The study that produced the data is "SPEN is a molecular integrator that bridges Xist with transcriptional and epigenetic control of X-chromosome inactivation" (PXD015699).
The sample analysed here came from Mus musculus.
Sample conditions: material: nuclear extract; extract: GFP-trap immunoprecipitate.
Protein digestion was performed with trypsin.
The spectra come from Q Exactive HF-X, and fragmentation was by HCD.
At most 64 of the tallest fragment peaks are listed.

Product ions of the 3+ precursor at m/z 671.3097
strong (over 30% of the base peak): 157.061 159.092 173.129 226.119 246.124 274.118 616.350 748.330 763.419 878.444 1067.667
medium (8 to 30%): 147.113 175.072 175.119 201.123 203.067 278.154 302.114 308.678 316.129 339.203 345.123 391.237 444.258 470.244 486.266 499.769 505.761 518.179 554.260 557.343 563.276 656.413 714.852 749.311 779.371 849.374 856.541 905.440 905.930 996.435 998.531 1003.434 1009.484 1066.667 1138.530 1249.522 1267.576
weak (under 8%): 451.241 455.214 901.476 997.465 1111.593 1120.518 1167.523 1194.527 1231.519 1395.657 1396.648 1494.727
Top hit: SDWEVKEEMDFPQLMK, very strong
Modifications: none
Chemical formula: C89H134N20O29S2
Monoisotopic mass: 2010.9067 Da
Explained intensity: 41%
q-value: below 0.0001
Source protein: Eukaryotic translation initiation factor 3 subunit D (Eif3d, O70194)
Protein's organism: Mus musculus
Observed mass: 2010.907 Da
Stretches of unproven order: S1-D2, W3-E4, P12-Q13
Assigned peaks:
159.092 → immonium W
616.350 → y5+
878.444 → y7+
763.419 → y6+
339.203 → int. PQL
203.067 → b2+
147.113 → y1+
175.072 → a2+
391.237 → y3+
278.154 → y2+
1267.576 → y10+
308.678 → y5++
1009.484 → y8+
1003.434 → b8+
905.440 → y14++
1138.530 → y9+
470.244 → int. PQLM
1120.518 → y9-H2O+
1395.657 → y11+
1494.727 → y12+